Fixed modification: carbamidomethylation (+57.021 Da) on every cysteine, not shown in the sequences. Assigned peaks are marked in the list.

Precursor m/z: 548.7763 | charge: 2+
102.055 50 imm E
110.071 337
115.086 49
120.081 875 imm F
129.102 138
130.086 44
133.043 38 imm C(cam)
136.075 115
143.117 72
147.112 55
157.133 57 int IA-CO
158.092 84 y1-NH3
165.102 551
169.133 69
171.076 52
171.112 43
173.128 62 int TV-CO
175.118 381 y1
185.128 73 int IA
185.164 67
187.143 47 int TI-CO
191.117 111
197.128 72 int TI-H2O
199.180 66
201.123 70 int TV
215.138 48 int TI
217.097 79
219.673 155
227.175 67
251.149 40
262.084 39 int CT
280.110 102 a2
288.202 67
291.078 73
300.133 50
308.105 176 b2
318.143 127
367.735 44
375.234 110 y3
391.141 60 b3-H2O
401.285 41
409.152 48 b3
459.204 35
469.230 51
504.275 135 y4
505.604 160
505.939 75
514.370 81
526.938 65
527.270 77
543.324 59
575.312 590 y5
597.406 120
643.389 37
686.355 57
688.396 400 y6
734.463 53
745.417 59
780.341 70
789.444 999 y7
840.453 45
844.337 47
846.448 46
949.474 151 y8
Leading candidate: FCTIAETVR (prob. 99%)
Mods: only the fixed ones | Molecular formula: C47H77N13O15S | Bond coverage: 7 of 8 | Precursor neutral mass: 1095.538 Da | Order not shown by the fragments: T7-V8

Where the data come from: Experimental condition: organism: Homo sapiens; material: ancient dental calculus; protein fraction: insoluble (GuHCl). The digesting enzyme was trypsin.